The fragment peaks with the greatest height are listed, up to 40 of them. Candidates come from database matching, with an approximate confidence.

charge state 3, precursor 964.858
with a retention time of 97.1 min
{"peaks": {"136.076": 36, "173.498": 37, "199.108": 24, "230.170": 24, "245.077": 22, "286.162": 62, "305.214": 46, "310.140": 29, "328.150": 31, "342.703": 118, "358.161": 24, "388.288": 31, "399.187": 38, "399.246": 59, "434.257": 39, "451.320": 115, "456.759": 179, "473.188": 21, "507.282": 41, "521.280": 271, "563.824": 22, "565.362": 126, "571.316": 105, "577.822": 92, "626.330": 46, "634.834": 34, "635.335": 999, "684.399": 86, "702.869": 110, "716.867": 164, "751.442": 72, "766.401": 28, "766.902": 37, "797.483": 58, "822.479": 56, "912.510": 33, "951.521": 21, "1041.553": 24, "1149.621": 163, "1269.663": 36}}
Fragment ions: 451.320 is y1 +K(+304.21), 565.362 is y2 +N, 751.442 is y3 +W, 822.479 is y4 +A, 951.521 is y5 +E, 1149.621 is y7 +PT, 434.257 is b1 +(+304.21)-E, 571.316 is b2 +H, 286.162 is b2++, 684.399 is b3 +L, 342.703 is b3++, 797.483 is b4 +I, 399.246 is b4++, 912.510 is b5 +D, 456.759 is b5++, 1041.553 is b6 +E, 521.280 is b6++, 577.822 is b7++ +L, 1269.663 is b8 +D, 635.335 is b8++, 716.867 is b9++ +Y, 766.401 is b10++ +V, 626.330 is b8-H2O++, 199.108 is PT internal, 245.077 is DE internal, 310.140 is PTE-H2O internal, 328.150 is PTE internal, 358.161 is IDE internal, 399.187 is PTEA internal, 473.188 is DELD internal, 136.076 is imm. Y, 305.214 is whole tag, 766.902 is b10++ iso1
Proposed sequence: (+304.21)-EHLIDELDYVLVPTEAWNK(+304.21) - confident, 99%
Modifications: a TMTpro tag on the N-terminus and a TMTpro tag on K19
Backbone bonds with an ion: 16 of 18
Neutral mass: 2891.552 Da
Order taken from the database: L11-V12, P13-T14

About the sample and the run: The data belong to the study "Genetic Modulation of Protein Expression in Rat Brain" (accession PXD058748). Source species: Rattus norvegicus. Digestion: trypsin. The peptide ions were fragmented by HCD; the mass spectrometer was Orbitrap Fusion.